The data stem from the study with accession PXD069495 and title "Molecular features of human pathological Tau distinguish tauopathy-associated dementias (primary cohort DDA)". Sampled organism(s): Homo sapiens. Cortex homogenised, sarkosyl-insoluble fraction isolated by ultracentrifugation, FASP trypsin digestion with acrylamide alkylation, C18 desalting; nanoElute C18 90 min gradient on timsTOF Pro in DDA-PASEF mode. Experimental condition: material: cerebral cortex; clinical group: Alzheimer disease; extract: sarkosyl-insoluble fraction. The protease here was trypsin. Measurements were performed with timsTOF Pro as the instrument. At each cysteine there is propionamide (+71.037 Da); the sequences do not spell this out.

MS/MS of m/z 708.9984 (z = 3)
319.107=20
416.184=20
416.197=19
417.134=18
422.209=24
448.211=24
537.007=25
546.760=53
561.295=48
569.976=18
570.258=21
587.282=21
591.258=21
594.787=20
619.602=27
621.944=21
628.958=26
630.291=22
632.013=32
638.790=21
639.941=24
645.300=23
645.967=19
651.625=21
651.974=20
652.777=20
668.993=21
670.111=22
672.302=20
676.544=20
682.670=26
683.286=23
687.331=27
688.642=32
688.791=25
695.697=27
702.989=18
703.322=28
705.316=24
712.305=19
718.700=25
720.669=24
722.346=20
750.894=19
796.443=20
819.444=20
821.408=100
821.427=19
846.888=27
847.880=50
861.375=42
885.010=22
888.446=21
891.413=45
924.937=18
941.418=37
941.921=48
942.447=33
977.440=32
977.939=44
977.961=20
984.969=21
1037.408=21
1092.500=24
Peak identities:
448.211 y4
561.295 y5 +I
821.408 y7 +PY
1092.500 y9 +PC
546.760 y9 2+
941.418 y15 2+
651.625 y16 3+ +A
652.777 b11 2+
977.440 y8-H2O
702.989 p-H2O 3+
645.300 PCPYI internal
703.322 p-H2O 3+ M+1
941.921 y15 2+ M+1
Ranking:
- ATATSCRPCPCPYIDASR	strong
Chemical formula: C87H141N27O29S3; Theoretical neutral mass: 2123.9551 Da; Matched intensity: 28%; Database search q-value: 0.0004; Source protein: Basement membrane-specific heparan sulfate proteoglycan core protein (HSPG2, P98160); Position in protein: 806-823